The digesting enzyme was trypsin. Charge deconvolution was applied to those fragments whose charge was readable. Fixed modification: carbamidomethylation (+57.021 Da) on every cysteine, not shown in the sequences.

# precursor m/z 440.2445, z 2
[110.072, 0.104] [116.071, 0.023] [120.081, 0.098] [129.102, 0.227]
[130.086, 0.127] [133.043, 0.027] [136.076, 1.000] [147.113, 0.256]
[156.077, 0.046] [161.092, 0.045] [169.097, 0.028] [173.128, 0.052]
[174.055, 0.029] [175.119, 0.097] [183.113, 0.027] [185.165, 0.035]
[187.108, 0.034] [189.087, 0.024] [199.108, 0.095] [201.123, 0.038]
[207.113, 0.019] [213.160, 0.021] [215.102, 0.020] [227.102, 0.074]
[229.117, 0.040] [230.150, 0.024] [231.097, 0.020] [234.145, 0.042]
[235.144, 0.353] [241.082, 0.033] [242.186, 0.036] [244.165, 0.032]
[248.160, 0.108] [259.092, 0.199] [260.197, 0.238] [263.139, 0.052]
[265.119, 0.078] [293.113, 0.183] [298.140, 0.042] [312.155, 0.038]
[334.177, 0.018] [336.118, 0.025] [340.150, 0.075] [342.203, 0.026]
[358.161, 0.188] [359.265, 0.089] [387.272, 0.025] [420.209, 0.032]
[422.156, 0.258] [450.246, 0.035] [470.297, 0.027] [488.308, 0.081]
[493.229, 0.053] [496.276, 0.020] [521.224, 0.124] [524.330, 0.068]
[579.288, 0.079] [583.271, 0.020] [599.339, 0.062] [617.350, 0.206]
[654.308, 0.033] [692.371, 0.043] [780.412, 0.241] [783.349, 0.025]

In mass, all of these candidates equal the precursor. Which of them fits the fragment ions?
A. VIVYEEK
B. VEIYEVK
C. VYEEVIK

Which one? C, VYEEVIK. The b and y ion matches total 3 for A, 4 for B and 8 for C.

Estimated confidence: confident
Labelled peaks: 129.102 y(1)-18 | 130.086 y(1)-17 | 136.076 Y immonium | 147.113 y(1) | 185.165 internal-VI-28 | 201.123 internal-EV-28 | 213.160 internal-VI | 229.117 internal-EV | 231.097 internal-EE-28 | 235.144 a(2) | 241.082 internal-EE-18 | 242.186 y(2)-18 | 259.092 internal-EE | 260.197 y(2) | 263.139 b(2) | 265.119 internal-YE-28 | 293.113 internal-YE | 340.150 internal-EEV-18 | 342.203 internal-EVI | 358.161 internal-EEV | 359.265 y(3) | 422.156 internal-YEE | 470.297 y(4)-18 | 488.308 y(4) | 493.229 a(4) | 521.224 b(4) | 599.339 y(5)-18 | 617.350 y(5) | 780.412 y(6)